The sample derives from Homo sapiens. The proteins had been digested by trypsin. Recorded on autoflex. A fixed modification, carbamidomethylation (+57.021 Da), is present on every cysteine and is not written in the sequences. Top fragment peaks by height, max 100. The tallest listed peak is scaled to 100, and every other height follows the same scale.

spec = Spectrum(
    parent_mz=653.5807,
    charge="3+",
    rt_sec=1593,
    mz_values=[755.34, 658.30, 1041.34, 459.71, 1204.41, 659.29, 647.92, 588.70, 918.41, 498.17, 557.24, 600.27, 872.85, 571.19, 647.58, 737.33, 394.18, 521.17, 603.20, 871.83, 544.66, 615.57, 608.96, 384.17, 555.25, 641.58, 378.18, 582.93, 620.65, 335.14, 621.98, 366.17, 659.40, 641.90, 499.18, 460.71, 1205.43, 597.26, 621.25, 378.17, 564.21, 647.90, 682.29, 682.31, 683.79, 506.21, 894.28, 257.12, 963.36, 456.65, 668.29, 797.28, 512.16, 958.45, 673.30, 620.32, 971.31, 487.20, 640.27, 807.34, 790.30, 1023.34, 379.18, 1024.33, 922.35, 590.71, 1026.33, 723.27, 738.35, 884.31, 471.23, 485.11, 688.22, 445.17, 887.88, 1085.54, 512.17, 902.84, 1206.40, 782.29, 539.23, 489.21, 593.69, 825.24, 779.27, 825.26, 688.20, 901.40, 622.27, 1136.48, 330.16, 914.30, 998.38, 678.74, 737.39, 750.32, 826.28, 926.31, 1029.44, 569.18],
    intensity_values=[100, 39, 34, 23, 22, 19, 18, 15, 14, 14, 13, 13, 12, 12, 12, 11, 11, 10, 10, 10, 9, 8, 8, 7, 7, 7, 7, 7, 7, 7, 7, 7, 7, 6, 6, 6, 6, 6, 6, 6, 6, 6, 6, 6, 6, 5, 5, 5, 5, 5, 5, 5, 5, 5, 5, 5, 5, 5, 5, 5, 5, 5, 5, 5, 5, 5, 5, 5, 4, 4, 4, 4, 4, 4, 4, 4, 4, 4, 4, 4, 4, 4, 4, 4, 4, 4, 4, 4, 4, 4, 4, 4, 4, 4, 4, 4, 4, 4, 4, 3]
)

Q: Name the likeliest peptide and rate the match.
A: DTY[Phospho]HPMSEYPTYHTH (90%); alternatively DT[Phospho]YHPMSEYPTYHTH (5%)
The site of the modification is ambiguous.

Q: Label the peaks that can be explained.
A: 755.34 is y6; 658.30 is y5; 1041.34 is b8; 459.71 is y7^2; 1204.41 is b9; 647.92 is p-18^3 13C; 918.41 is y7; 557.24 is y4; 600.27 is int(PTYHT); 647.58 is p-18^3; 737.33 is y6-18; 394.18 is y3; 521.17 is b8^2; 871.83 is y13^2; 378.18 is y6^2; 647.90 is p-17^3; 894.28 is b7-18; 257.12 is y2; 456.65 is b7^2; 512.16 is b8-18^2; 640.27 is y5-18; 1023.34 is b8-18; 922.35 is y14^2; 445.17 is int(PMSE); 593.69 is b9-18^2; 825.26 is b6; 750.32 is y12^2; 1029.44 is y8-18